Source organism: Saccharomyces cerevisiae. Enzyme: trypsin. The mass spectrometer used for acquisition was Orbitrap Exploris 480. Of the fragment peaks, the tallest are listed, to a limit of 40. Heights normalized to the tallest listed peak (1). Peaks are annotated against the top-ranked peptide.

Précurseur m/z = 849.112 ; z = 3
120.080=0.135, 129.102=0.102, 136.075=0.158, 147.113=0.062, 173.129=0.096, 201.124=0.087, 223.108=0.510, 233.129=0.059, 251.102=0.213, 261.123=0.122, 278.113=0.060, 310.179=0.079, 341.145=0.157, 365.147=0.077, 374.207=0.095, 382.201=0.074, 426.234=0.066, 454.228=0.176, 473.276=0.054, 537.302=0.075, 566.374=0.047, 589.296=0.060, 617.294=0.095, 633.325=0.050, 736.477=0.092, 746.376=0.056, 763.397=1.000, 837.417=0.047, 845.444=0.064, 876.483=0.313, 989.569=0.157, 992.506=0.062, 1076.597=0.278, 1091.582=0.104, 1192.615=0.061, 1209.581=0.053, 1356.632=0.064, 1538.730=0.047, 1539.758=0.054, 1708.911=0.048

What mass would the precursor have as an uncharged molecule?
By the relation M = (m/z − 1.00728) × 3, M is 2544.314 Da.

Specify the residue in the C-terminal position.
Lysine, K.

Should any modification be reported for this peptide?
No, none.

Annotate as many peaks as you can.
y1 at 147.113, y2 at 310.179, y4 at 537.302, y6 at 763.397, y6^2 at 382.201, y7 at 876.483, y8 at 989.569, y9 at 1076.597, y14 at 1708.911, b2 at 251.102, b3 at 365.147, b7 at 837.417, b10 at 1209.581, b11 at 1356.632, y1-H2O at 129.102, y6-NH3 at 746.376, b13-H2O at 1538.730, b13-NH3 at 1539.758, a2 at 223.108, int. LS-CO at 173.129, int. LS at 201.124, int. PY-CO at 233.129, int. PY at 261.123, int. YN at 278.113, int. PEN at 341.145, int. PYL at 374.207, int. LPEN at 454.228, int. PYLV at 473.276, int. PENLY at 617.294, imm(F) at 120.080, imm(Y) at 136.075

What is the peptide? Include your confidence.
SYNPYLVKEDFLSILPENLYK [99%]